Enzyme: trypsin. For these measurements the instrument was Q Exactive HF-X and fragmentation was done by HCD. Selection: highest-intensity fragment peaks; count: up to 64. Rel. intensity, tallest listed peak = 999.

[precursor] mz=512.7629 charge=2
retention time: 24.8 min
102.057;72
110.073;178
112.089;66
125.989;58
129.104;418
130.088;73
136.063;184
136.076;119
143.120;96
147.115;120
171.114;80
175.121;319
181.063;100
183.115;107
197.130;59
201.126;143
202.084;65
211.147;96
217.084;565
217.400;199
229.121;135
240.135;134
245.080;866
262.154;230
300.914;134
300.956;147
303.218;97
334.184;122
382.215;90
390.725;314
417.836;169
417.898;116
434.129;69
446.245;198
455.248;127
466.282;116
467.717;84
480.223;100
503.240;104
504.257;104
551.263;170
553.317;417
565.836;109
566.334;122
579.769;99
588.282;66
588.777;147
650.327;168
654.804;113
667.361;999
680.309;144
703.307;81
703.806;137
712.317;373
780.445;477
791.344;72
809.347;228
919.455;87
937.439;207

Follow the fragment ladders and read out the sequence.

For precursor m/z 512.7629 and charge 2+: neutral mass 1023.511 Da.

Reading from the C-terminal end, the y series starts at water plus a proton (19.018):
y1 175.121: +156.103 = R
y2 303.218: +128.097 = K
y3 466.282: +163.064 = Y
y4 553.317: +87.035 = S
y5 667.361: +114.044 = N
y6 780.445: +113.084 = L/I
Going from the last y ion to the whole peptide (MH+): 244.07 = a gap consistent with D + E, or M(+15.99) + P

The steps fix {244.07}LNSYKR, where a mass stands for residues that they leave open. L = Leu or Ile.

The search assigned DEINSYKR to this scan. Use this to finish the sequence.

DE weighs 244.070, for the gap of 244.07.
Its calculated mass is 1023.499 Da, and the precursor gives 1023.511.

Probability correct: 0.99
Assigned peaks: 102.057 [imm. E]; 112.089 [imm. R-NH3]; 136.076 [imm. Y]; 175.121 [y1+]; 202.084 [internal NS]; 217.084 [a2+]; 245.080 [b2+]; 303.218 [y2+]; 334.184 [y5++]; 382.215 [y6-NH3++]; 390.725 [y6++]; 446.245 [y7-H2O++]; 455.248 [y7++]; 466.282 [y3+]; 553.317 [y4+]; 650.327 [y5-NH3+]; 667.361 [y5+]; 780.445 [y6+]